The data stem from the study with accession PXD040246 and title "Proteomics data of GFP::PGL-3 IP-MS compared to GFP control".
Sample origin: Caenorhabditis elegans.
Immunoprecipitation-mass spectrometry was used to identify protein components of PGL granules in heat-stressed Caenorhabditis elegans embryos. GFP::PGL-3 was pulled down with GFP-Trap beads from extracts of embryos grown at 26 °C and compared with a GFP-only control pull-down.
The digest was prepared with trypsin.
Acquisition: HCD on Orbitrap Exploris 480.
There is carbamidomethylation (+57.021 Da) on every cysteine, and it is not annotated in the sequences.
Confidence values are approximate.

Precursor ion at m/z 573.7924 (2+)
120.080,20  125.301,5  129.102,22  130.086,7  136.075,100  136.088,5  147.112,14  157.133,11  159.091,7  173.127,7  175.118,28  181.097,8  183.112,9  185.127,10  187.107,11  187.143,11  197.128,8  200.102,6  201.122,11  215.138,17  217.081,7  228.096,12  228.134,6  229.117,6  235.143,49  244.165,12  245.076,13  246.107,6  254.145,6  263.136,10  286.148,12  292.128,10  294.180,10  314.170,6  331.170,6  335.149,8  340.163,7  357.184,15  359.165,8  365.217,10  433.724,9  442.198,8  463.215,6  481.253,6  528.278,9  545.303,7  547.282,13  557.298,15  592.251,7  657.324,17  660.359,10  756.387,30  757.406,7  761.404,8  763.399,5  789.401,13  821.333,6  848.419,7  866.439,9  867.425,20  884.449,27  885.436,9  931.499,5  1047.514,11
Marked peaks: 136.075 is immonium Y, 235.143 is a2, 756.387 is y6, 884.449 is y7, 129.102 is y1-H2O, 120.080 is immonium F, 867.425 is y7-NH3, 657.324 is y5, 147.112 is y1, 201.122 is internal-VE-CO, 1047.514 is y8, 263.136 is b2, 365.217 is y3, 292.128 is internal-YQ, 294.180 is y2, 866.439 is y7-H2O, 433.724 is y7-H2O++, 528.278 is y4, 130.086 is y1-NH3, 229.117 is internal-VE, 228.134 is internal-QV, 463.215 is internal-VEYA
Leading candidate: VYQVEYAFK
Match probability: 99%
Modifications: none; Theoretical neutral mass: 1145.5757 Da; Precursor mass error: -4.8 ppm; Bonds covered: 8 of 8; Source protein: Proteasome subunit alpha type-6 (pas-1, O17586); Precursor neutral mass: 1145.570 Da